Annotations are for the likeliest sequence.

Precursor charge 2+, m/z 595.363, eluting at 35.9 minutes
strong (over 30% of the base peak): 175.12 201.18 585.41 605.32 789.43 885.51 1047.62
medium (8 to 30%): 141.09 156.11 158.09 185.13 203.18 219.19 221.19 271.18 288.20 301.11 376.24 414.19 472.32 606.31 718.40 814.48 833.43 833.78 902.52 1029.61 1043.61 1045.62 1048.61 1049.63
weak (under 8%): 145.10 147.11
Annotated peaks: [(175.12, "y1 +R"), (288.20, "y2 +L"), (472.32, "y4 +AI"), (585.41, "y5 +I"), (814.48, "y7 +ND"), (376.24, "b1 +(+304.21)-A"), (605.32, "b3 +ND"), (718.40, "b4 +I"), (789.43, "b5 +A"), (902.52, "b6 +I"), (158.09, "y1-17"), (271.18, "y2-17"), (185.13, "int. IA"), (414.19, "int. NDIA")]
Top candidate: (+304.21)-ANDIAILR, almost certain
Intensity explained: 50%
Bonds covered: 6 of 7
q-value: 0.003
Order not shown by the fragments: N2-D3

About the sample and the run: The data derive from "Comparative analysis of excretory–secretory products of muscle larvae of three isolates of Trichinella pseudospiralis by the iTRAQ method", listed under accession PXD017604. Species sampled: Trichinella pseudospiralis. Sample details: material: excretory-secretory products of muscle larvae; time: muscle larva stage; isolates mixed: USA, Australia, Russia (2 channels each). Digestion enzyme: trypsin. Instrument | Q Exactive.